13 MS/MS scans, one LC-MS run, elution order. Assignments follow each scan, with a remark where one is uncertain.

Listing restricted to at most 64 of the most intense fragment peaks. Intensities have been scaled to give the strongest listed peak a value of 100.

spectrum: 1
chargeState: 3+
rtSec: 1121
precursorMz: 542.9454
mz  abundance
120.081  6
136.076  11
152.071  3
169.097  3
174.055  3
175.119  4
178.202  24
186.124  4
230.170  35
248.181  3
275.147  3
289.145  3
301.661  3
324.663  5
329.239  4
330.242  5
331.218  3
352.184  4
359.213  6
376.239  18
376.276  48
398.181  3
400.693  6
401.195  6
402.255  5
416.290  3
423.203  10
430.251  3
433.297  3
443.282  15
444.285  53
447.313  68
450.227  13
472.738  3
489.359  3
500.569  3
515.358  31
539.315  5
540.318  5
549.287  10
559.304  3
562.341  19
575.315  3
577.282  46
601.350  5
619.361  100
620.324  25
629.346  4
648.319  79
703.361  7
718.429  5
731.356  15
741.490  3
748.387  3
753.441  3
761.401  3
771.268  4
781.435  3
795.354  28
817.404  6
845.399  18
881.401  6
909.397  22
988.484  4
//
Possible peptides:
- [TMT6plex]-EW[Dioxidation]AM[Oxidation]NVGDAK[TMT6plex], strong
Mods: a TMT 6/10/11-plex tag on the N-terminus, dioxidation on W2, oxidation on M4 and a TMT 6/10/11-plex tag on K10 | Bond coverage: 9 of 9
Peak assignments: 230.170 [whole tag] | 331.218 [a1] | 359.213 [b1] | 376.276 [y1] | 447.313 [y2] | 549.287 [a2] | 562.341 [y3] | 577.282 [b2] | 601.350 [y4-H2O] | 619.361 [y4] | 620.324 [a3] | 648.319 [b3] | 718.429 [y5] | 731.356 [b4-CH4SO] | 795.354 [b4] | 845.399 [b5-CH4SO] | 881.401 [a5] | 909.397 [b5]

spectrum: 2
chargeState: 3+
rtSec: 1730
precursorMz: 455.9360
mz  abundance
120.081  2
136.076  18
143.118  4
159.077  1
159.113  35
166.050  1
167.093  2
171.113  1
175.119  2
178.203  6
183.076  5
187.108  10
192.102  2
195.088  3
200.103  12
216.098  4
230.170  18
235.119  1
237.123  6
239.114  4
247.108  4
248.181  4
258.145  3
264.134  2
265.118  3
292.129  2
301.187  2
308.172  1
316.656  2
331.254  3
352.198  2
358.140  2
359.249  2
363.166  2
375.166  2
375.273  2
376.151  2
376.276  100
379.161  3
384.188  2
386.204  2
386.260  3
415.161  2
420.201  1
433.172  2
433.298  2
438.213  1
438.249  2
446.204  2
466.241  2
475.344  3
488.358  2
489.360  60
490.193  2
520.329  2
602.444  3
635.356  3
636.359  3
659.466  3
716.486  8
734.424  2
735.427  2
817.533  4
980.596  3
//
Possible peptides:
- SVAQYTGGIIK[TMT6plex], very strong
Mods: a TMT 6/10/11-plex tag on K11 | Bond coverage: 9 of 10
Peak assignments: 136.076 [imm(Y)] | 143.118 [int. VA-CO] | 159.077 [int. TG] | 159.113 [a2] | 171.113 [int. VA] | 187.108 [b2] | 200.103 [int. AQ] | 216.098 [int. TGG] | 230.170 [whole tag] | 237.123 [int. YT-CO] | 247.108 [int. YT-H2O] | 258.145 [b3] | 264.134 [int. QY-CO] | 265.118 [int. YT] | 292.129 [int. QY] | 359.249 [y1-NH3] | 363.166 [int. AQY] | 376.276 [y1] | 379.161 [int. YTGG] | 386.204 [b4] | 489.360 [y2] | 602.444 [y3] | 659.466 [y4] | 716.486 [y5] | 817.533 [y6] | 980.596 [y7]

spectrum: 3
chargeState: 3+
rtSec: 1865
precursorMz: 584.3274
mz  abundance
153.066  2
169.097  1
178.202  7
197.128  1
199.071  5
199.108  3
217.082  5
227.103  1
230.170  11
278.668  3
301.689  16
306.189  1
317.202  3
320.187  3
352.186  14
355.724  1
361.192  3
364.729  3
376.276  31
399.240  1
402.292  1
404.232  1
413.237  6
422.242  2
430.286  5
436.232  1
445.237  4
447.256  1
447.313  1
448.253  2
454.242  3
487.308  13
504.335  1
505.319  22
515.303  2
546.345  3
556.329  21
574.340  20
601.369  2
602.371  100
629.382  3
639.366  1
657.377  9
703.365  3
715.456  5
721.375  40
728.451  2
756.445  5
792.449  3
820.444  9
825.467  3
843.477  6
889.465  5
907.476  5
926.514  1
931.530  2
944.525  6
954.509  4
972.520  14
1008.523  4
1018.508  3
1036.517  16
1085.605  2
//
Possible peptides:
- [TMT6plex]-SLGSM[Oxidation]VSEIPEK[TMT6plex], very strong
Mods: a TMT 6/10/11-plex tag on the N-terminus, oxidation on M5 and a TMT 6/10/11-plex tag on K12 | Bond coverage: 11 of 11
Peak assignments: 199.071 [int. SE-H2O] | 199.108 [int. PE-CO] | 217.082 [int. SE] | 227.103 [int. PE] | 230.170 [whole tag] | 301.689 [y3++] | 317.202 [b1] | 376.276 [y1] | 402.292 [a2] | 430.286 [b2] | 487.308 [b3] | 505.319 [y2] | 546.345 [a4] | 556.329 [b4-H2O] | 574.340 [b4] | 602.371 [y3] | 657.377 [b5-CH4SO] | 703.365 [b5-H2O] | 715.456 [y4] | 721.375 [b5] | 756.445 [b6-CH4SO] | 792.449 [a6] | 820.444 [b6] | 843.477 [b7-CH4SO] | 889.465 [b7-H2O] | 907.476 [b7] | 931.530 [y6] | 972.520 [b8-CH4SO] | 1008.523 [a8] | 1018.508 [b8-H2O] | 1036.517 [b8] | 1085.605 [b9-CH4SO]

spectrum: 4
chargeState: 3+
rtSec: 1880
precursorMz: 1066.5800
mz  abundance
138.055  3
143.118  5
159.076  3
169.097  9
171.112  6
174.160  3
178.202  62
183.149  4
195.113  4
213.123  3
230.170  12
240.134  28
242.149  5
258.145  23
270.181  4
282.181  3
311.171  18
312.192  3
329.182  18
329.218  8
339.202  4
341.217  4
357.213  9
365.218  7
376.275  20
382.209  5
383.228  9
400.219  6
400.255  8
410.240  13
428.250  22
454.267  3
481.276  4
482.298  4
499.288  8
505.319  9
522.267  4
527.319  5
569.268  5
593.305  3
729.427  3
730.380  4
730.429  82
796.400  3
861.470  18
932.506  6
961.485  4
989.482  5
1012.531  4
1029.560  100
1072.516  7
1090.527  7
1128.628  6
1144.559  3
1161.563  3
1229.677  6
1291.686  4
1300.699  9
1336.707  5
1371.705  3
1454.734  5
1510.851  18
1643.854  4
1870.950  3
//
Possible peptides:
- VSAVAVAPTSVHSSVGHTPIATVPAMPQEK[TMT6plex], strong
Mods: a TMT 6/10/11-plex tag on K30 | Bond coverage: 13 of 29
Peak assignments: 143.118 [int. AV-CO] | 159.076 [int. SA] | 169.097 [b2-H2O] | 171.112 [int. AV] | 230.170 [whole tag] | 240.134 [b3-H2O] | 242.149 [int. AVA] | 258.145 [b3] | 270.181 [int. VAV] | 282.181 [int. PIA] | 312.192 [int. TPI] | 329.182 [int. SAVA] | 329.218 [a4] | 339.202 [b4-H2O] | 341.217 [int. AVAV] | 357.213 [b4] | 376.275 [y1] | 383.228 [int. TPIA] | 400.255 [a5] | 410.240 [b5-H2O] | 428.250 [b5] | 482.298 [int. PIATV] | 505.319 [y2] | 522.267 [int. PTSVH] | 527.319 [b6] | 730.429 [y4] | 861.470 [y5] | 932.506 [y6] | 1012.531 [y7-NH3] | 1029.560 [y7] | 1128.628 [y8] | 1229.677 [y9] | 1291.686 [y23-H2O++] | 1510.851 [y12]

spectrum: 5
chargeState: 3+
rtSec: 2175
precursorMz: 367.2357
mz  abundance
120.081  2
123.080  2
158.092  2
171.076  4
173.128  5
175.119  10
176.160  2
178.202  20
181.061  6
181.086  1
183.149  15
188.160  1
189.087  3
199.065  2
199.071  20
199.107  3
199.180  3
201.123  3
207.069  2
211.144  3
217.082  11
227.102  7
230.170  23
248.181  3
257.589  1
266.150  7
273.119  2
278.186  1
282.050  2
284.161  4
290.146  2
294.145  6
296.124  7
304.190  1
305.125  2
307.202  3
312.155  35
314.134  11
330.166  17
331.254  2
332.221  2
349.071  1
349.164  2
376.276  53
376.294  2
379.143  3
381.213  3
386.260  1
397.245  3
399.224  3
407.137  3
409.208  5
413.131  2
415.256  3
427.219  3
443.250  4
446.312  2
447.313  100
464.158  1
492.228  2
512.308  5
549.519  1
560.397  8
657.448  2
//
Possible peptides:
- ESLLPIAK[TMT6plex], very strong
Mods: a TMT 6/10/11-plex tag on K8 | Bond coverage: 6 of 7
Peak assignments: 173.128 [int. SL-CO] | 183.149 [int. LP-CO] | 189.087 [a2] | 199.071 [b2-H2O] | 201.123 [int. SL] | 211.144 [int. LP] | 217.082 [b2] | 230.170 [whole tag] | 312.155 [b3-H2O] | 330.166 [b3] | 376.276 [y1] | 415.256 [a4] | 443.250 [b4] | 447.313 [y2] | 560.397 [y3] | 657.448 [y4]

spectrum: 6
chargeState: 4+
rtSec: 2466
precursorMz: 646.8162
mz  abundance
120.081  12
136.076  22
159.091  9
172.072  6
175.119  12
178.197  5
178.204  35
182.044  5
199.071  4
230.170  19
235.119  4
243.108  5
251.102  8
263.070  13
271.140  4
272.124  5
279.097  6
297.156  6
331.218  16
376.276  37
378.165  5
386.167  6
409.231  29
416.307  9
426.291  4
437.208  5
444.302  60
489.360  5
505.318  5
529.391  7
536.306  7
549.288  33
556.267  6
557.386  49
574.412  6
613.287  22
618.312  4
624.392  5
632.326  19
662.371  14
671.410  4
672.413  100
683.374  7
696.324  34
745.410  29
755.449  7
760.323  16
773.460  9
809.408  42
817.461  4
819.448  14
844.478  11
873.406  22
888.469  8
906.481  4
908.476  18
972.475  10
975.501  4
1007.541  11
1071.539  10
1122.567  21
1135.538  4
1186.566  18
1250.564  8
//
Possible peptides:
- [TMT6plex]-TIIDM[Oxidation]SSANGVDYVIMGM[Dioxidation]PHR, weak
- [TMT6plex]-TIIDM[Oxidation]SSANGVDYVIM[Dioxidation]GMPHR, very weak
Peak assignments (top candidate): 136.076 [imm(Y)] | 172.072 [int. NG] | 175.119 [y1] | 230.170 [whole tag] | 235.119 [int. PH] | 243.108 [int. ANG] | 251.102 [int. DY-CO] | 263.070 [int. DM[Oxidation]] | 271.140 [int. NGV] | 272.124 [int. GVD] | 279.097 [int. DY] | 331.218 [b1] | 378.165 [int. VDY] | 386.167 [int. NGVD] | 409.231 [y3] | 416.307 [a2] | 426.291 [b2-H2O] | 437.208 [y7++] | 444.302 [b2] | 529.391 [a3] | 557.386 [b3] | 672.413 [b4] | 755.449 [b5-CH4SO] | 760.323 [y6] | 819.448 [b5] | 873.406 [y7] | 888.469 [b6-H2O] | 906.481 [b6] | 972.475 [y8] | 975.501 [b7-H2O] | 1135.538 [y9] | 1250.564 [y10]

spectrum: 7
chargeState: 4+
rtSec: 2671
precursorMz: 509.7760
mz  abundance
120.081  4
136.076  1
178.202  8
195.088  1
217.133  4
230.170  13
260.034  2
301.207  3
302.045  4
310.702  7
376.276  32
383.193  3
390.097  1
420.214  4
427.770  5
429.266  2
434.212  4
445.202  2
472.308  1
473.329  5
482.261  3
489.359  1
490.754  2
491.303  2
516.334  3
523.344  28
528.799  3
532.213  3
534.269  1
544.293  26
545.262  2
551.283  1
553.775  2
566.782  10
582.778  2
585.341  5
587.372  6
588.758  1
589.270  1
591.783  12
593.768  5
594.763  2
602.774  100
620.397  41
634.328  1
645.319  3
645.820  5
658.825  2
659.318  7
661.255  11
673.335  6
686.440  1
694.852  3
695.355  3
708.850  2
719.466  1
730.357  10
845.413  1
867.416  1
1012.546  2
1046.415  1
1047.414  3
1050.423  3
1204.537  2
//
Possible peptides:
- [TMT6plex]-AQDEGHLSDIVPFK[TMT6plex] and a sodium ion in place of a proton (+21.982 Da), position not fixed by the fragments, strong
Peak assignments: 120.081 [imm(F)] | 195.088 [int. GH] | 230.170 [whole tag] | 301.207 [b1] | 310.702 [y3++] | 376.276 [y1] | 429.266 [b2] | 434.212 [b6++] | 490.754 [b7++] | 523.344 [y2] | 528.799 [y7++] | 534.269 [b8++] | 544.293 [b3] | 585.341 [y8++] | 593.768 [b9-H2O++] | 602.774 [b9++] | 620.397 [y3] | 659.318 [b10++] | 673.335 [b4] | 708.850 [b11++] | 719.466 [y4] | 730.357 [b5] | 867.416 [b6] | 1204.537 [b9]

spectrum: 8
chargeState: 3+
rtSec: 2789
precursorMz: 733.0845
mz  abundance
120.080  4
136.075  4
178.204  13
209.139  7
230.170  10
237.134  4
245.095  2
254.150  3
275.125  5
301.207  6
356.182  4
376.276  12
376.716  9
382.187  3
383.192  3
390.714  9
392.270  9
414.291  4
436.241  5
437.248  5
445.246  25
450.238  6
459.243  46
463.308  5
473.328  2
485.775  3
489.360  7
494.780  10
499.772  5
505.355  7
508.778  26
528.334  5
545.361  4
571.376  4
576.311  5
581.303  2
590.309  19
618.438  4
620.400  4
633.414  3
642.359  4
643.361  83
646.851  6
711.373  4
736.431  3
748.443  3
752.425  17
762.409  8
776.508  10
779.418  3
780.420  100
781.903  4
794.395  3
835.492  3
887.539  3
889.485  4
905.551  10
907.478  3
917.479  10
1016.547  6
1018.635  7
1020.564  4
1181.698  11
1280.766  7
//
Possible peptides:
- [TMT6plex]-HLQGDALSQLM[Oxidation]NGPIK[TMT6plex] with an M+1 precursor, weak
Peak assignments: 230.170 [whole tag] | 376.276 [y1] | 390.714 [b5++] | 489.360 [y2] | 711.373 [b11-H2O++] | 752.425 [a5] | 762.409 [b5-H2O] | 780.420 [b5]

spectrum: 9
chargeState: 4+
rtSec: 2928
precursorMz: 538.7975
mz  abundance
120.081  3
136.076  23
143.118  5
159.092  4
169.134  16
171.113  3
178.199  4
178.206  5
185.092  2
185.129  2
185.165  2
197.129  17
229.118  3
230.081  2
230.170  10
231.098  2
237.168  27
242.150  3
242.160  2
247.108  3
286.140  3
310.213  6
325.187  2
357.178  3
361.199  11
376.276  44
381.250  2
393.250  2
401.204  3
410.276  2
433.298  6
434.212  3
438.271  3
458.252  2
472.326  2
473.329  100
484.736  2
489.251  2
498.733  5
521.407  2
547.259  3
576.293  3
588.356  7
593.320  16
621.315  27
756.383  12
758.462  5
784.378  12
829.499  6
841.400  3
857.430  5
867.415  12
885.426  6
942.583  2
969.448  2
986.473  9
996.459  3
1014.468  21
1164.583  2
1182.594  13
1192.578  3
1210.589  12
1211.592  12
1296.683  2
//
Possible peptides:
- RFGPYYTEPVIAGLDPK[TMT6plex], very strong
Mods: a TMT 6/10/11-plex tag on K17 | Bond coverage: 12 of 16
Peak assignments: 120.081 [imm(F)] | 136.076 [imm(Y)] | 143.118 [int. GL-CO] | 169.134 [int. PV-CO] | 171.113 [int. GL] | 185.129 [int. IA] | 197.129 [int. PV] | 229.118 [int. LD] | 230.170 [whole tag] | 231.098 [int. TE] | 237.168 [y2++] | 242.150 [int. IAG] | 286.140 [int. GLD] | 310.213 [int. PVI] | 357.178 [int. AGLD] | 361.199 [b3] | 376.276 [y1] | 381.250 [int. PVIA] | 434.212 [b7-H2O++] | 438.271 [int. PVIAG] | 458.252 [b4] | 473.329 [y2] | 498.733 [b8-H2O++] | 547.259 [b9-H2O++] | 588.356 [y3] | 593.320 [a5] | 621.315 [b5] | 756.383 [a6] | 758.462 [y5] | 784.378 [b6] | 829.499 [y6] | 857.430 [a7] | 867.415 [b7-H2O] | 885.426 [b7] | 942.583 [y7] | 986.473 [a8] | 996.459 [b8-H2O] | 1014.468 [b8] | 1182.594 [a10] | 1192.578 [b10-H2O] | 1210.589 [b10] | 1211.592 [b10 isotope]

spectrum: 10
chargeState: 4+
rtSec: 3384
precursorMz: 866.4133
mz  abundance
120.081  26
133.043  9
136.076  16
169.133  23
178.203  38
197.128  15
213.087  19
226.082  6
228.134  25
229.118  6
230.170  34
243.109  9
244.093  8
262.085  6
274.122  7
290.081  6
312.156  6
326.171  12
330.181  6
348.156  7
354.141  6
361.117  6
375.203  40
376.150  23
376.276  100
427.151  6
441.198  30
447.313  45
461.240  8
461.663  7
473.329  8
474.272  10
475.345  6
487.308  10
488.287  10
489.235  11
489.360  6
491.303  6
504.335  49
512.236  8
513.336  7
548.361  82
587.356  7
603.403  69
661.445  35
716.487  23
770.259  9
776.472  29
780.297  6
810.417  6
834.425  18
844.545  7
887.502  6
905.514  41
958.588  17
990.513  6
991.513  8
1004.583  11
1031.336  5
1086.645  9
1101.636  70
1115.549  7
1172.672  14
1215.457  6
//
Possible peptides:
- YM[Oxidation]NC[Carbamidomethyl]GQTC[Carbamidomethyl]IAPDYILC[Carbamidomethyl]EASLQNQIVQK[TMT6plex], strong
Mods: oxidation on M2, carbamidomethylation on C4, carbamidomethylation on C8, carbamidomethylation on C16 and a TMT 6/10/11-plex tag on K27 | Bond coverage: 10 of 26
Peak assignments: 133.043 [imm(C(cam))] | 136.076 [imm(Y)] | 230.170 [whole tag] | 361.117 [int. C[Carbamidomethyl]EA] | 376.150 [int. PDY] | 376.276 [y1] | 487.308 [y2-NH3] | 489.235 [int. PDYI] | 504.335 [y2] | 603.403 [y3] | 716.487 [y4] | 770.259 [b6] | 844.545 [y5] | 958.588 [y6] | 1031.336 [b8] | 1086.645 [y7] | 1215.457 [b10]

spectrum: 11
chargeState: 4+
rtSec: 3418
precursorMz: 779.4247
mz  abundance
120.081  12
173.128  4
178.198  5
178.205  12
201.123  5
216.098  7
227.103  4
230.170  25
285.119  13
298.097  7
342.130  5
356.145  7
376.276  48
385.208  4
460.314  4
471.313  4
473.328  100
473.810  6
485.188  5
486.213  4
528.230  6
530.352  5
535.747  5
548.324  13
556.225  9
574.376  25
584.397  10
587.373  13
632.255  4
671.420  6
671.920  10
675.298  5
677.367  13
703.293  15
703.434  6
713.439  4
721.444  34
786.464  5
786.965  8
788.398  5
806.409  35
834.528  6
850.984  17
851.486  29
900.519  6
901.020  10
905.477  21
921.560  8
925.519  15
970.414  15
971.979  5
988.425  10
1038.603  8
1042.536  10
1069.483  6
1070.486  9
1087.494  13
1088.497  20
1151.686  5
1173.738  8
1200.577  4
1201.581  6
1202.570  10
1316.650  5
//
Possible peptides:
- [TMT6plex]-K[TMT6plex]FP[Oxidation]VLNPATEEVIC[Carbamidomethyl]HVEEGDK[TMT6plex], moderate
Peak assignments: 120.081 [imm(F)] | 230.170 [whole tag] | 376.276 [y1] | 473.810 [b4++] | 528.230 [int. PATEE] | 530.352 [b5++] | 548.324 [y3] | 587.373 [b6++] | 671.420 [b8++] | 677.367 [y4] | 786.464 [b10++] | 786.965 [b10++ isotope] | 788.398 [y5-H2O] | 806.409 [y5] | 850.984 [b11++] | 851.486 [b11++ isotope] | 900.519 [b12++] | 901.020 [b12++ isotope] | 905.477 [y6] | 1042.536 [y7] | 1173.738 [b6] | 1202.570 [y8]

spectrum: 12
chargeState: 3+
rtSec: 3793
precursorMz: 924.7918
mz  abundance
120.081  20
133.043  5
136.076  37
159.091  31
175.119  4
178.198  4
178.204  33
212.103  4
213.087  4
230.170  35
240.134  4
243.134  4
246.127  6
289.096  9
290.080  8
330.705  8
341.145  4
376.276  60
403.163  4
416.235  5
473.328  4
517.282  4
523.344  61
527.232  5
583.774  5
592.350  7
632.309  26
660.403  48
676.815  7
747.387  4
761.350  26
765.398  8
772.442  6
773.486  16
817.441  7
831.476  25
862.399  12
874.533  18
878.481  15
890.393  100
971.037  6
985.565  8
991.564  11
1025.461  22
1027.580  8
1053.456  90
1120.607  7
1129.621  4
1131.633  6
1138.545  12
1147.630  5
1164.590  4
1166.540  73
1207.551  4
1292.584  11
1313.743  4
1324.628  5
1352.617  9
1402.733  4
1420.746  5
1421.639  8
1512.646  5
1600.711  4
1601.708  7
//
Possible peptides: unknown

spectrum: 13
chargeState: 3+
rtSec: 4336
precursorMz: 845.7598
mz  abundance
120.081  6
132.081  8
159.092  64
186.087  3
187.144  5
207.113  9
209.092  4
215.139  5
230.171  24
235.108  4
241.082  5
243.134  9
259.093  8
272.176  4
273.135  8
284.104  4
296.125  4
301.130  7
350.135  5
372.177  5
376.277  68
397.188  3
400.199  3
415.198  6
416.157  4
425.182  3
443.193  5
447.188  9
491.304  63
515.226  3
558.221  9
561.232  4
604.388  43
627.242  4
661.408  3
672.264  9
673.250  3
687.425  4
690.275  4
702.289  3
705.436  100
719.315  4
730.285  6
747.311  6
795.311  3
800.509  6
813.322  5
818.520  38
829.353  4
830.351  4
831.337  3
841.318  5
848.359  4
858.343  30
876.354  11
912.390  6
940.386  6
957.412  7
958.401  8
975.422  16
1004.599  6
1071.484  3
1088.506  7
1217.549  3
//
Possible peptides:
- EPSFDNWVIEEANWLTLDK[TMT6plex], very strong
Mods: a TMT 6/10/11-plex tag on K19 | Bond coverage: 11 of 18
Peak assignments: 120.081 [imm(F)] | 159.092 [imm(W)] | 186.087 [int. AN] | 187.144 [int. LT-CO] | 207.113 [int. SF-CO] | 209.092 [b2-H2O] | 215.139 [int. LT] | 230.171 [whole tag] | 235.108 [int. SF] | 241.082 [int. EE-H2O] | 243.134 [int. IE] | 259.093 [int. EE] | 273.135 [int. NW-CO] | 296.125 [b3-H2O] | 301.130 [int. NW] | 350.135 [int. SFD] | 372.177 [int. IEE] | 376.277 [y1] | 400.199 [int. NWV] | 416.157 [int. DNW] | 443.193 [b4-H2O] | 447.188 [int. PSFD] | 491.304 [y2] | 515.226 [int. DNWV] | 558.221 [b5-H2O] | 561.232 [int. PSFDN] | 604.388 [y3] | 672.264 [b6-H2O] | 673.250 [b6-NH3] | 687.425 [y4-H2O] | 690.275 [b6] | 705.436 [y4] | 747.311 [int. PSFDNW] | 800.509 [y5-H2O] | 818.520 [y5] | 848.359 [a7] | 858.343 [b7-H2O] | 876.354 [b7] | 957.412 [b8-H2O] | 958.401 [b8-NH3] | 975.422 [b8] | 1004.599 [y6] | 1071.484 [b9-NH3] | 1088.506 [b9] | 1217.549 [b10]

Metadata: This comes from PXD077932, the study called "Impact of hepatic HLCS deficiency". The sample was taken from Mus musculus. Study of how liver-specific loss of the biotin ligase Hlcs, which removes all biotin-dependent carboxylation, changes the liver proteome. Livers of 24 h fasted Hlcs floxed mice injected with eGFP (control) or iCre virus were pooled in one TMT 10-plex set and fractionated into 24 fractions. Recorded for this sample: run type: fraction series; material: liver; genotype: Hlcs floxed; time: 24 h fasted; tmt mix: eGFP-injected control and iCre-injected Hlcs liver knockout; fraction: 1. The protease here was trypsin. Fragmentation: HCD; instrument: Orbitrap Fusion Lumos.